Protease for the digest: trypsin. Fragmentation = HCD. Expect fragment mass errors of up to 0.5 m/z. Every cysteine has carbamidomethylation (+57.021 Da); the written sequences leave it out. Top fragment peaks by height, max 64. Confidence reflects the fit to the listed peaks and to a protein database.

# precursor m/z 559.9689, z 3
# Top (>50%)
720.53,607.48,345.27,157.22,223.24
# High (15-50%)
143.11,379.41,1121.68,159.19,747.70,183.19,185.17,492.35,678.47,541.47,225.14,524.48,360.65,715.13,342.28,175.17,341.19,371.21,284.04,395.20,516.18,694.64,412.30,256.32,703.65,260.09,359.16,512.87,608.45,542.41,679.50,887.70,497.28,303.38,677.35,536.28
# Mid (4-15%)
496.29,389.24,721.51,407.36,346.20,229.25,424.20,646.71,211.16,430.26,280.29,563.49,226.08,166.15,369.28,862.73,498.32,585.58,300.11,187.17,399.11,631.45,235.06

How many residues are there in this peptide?
Its length is 17 residues.

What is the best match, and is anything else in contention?
- ALSDGLPHAESLAAAVR (prob. 0.99)

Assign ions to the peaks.
a2 (157.22), y1 (175.17), b2 (185.17), y3 (345.27), b10++ (496.29), y10++ (512.87), y13++ (646.71), y15++ (747.70), y9 (887.70), y11 (1121.68)